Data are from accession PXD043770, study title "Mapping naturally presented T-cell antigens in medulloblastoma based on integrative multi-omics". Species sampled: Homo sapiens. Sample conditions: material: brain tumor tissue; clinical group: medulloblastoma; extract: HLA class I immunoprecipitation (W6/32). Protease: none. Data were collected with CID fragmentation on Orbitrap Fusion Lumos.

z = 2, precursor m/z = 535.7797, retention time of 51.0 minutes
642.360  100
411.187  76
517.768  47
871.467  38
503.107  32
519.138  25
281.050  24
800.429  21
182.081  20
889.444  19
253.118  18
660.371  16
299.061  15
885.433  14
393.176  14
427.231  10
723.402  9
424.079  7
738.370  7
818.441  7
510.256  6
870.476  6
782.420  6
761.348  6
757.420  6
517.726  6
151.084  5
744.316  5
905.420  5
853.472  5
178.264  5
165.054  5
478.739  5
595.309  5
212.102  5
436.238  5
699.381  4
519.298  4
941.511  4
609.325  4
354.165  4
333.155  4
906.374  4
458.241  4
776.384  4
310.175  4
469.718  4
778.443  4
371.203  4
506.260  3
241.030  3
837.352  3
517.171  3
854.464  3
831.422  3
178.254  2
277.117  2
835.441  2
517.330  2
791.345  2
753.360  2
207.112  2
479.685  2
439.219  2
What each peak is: y1 = 182.08 | y2 = 253.12 | y3 = 354.17 | y4 = 411.19 | y6 = 595.31 | y7 = 723.40 | y8 = 870.48 | y9 = 941.51 | b6 = 660.37 | b8 = 818.44 | y4-H2O = 393.18 | y5-H2O = 506.26 | y8-NH3 2+ = 427.23 | b4-H2O = 458.24 | b6-H2O = 642.36 | b7-H2O = 699.38 | b8-H2O = 800.43 | b9-H2O = 871.47 | b9-H2O 2+ = 436.24
Peptide call: EAFKAIGTAY
Confidence: very high, 99%
PTMs: none
Intensity explained: 53%
Protein's organism: Homo sapiens
Measured neutral mass: 1069.545 Da
Stretches of unproven order: A5-I6
Probable co-eluting peptide: NAFEVAEKY/2 at m/z 535.76, with y2 = 310.18 | b3 = 333.16 | y3 = 439.22 | y4 = 510.26 | y5 = 609.33 | y6 = 738.37 | b7 = 761.35 | y7 = 885.43 | b8 = 889.44